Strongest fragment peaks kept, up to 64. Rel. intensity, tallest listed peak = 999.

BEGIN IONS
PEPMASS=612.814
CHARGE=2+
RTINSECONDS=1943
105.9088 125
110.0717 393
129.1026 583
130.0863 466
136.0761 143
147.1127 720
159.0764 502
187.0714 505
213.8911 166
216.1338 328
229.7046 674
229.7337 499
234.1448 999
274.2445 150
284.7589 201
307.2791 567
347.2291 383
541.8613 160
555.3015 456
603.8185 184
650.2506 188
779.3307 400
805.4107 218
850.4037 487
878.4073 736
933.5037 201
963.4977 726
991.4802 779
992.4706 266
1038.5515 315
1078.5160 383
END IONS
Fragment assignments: 147.11 -> y1 +K | 234.14 -> y2 +S | 347.23 -> y3 +L | 1038.55 -> y9 | 555.30 -> y10++ +A | 187.07 -> b2 +DA | 779.33 -> b7 | 878.41 -> b8 +V | 991.48 -> b9 +L | 1078.52 -> b10 +S | 129.10 -> y1-H2O | 130.09 -> y1-NH3 | 216.13 -> y2-H2O | 159.08 -> a2 | 850.40 -> a8
Likeliest peptide: DASSDRFVLSK (0.98)
Mods: none | Chemical formula: C52H85N15O19 | Calculated monoisotopic mass: 1223.6146 Da | Matched intensity: 62% | Backbone bonds with an ion: 6 of 10 | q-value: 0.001

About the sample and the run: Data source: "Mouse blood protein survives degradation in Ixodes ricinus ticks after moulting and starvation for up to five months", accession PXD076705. Sample from Ixodes ricinus. Sample details: material: whole tick protein extract (pooled ticks). Peptides were generated by digestion with trypsin. Recorded with HCD fragmentation (instrument: Q Exactive HF).